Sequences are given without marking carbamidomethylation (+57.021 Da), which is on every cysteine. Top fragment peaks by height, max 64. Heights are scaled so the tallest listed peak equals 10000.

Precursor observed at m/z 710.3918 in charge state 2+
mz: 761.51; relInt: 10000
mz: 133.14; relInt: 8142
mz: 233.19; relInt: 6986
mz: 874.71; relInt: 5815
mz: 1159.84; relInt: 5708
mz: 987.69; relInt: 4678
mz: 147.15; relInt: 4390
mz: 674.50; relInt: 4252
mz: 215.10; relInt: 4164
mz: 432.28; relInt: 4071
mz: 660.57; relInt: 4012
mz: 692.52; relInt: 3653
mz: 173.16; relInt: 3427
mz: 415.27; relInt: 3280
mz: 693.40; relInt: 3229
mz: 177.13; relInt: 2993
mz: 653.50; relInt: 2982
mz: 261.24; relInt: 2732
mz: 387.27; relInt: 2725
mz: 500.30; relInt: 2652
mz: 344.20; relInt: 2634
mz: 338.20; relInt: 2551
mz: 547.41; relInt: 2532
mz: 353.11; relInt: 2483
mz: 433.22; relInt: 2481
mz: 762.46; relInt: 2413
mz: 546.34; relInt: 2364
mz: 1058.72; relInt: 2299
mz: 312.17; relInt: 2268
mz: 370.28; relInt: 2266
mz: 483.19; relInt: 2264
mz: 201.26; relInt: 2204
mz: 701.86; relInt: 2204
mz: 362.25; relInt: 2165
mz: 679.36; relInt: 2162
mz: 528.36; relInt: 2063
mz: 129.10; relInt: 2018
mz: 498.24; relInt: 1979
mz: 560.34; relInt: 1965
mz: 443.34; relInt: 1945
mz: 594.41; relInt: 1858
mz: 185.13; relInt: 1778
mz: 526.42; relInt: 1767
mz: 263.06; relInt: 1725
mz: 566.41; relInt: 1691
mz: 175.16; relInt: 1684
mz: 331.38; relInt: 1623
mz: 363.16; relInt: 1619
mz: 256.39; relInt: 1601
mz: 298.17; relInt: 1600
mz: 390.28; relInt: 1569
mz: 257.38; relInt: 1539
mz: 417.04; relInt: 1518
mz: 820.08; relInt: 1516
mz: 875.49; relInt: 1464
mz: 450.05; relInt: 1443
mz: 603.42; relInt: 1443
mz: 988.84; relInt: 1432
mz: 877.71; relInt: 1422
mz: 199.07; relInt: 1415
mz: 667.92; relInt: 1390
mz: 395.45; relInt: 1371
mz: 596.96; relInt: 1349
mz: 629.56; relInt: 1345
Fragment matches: y1 +K (147.15) | y3 +LA (331.38) | y4 +T (432.28) | y5 +D (547.41) | y6 +L (660.57) | y7 +T (761.51) | y8 +L (874.71) | y9 +L (987.69) | y10 +A (1058.72) | y11 +T (1159.84) | b2 +ME (261.24) | b3 +T (362.25) | b5 +AL (546.34) | y1-H2O (129.10) | y2-NH3 (201.26) | b3-H2O (344.20) | b4-H2O (415.27) | b5-H2O (528.36) | a2 (233.19) | y7 iso1 (762.46) | y9 iso1 (988.84)
Putative IDs:
1) METALLTLDTLAK - 99%
Mods: none; Calculated monoisotopic mass: 1418.7691 Da; Share of listed intensity explained: 44%; Backbone bonds with an ion: 10 of 12; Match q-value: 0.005; Source protein: YbjN domain-containing protein (DR_1245, Q9RUY5); Species: Deinococcus radiodurans; Neutral mass: 1418.769 Da; Residues whose order the peaks leave open: M1-E2, L11-A12

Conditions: Cleavage enzyme: trypsin. Ion dissociation was performed by HCD. Fragment masses are of low resolution, good to about 0.5 m/z.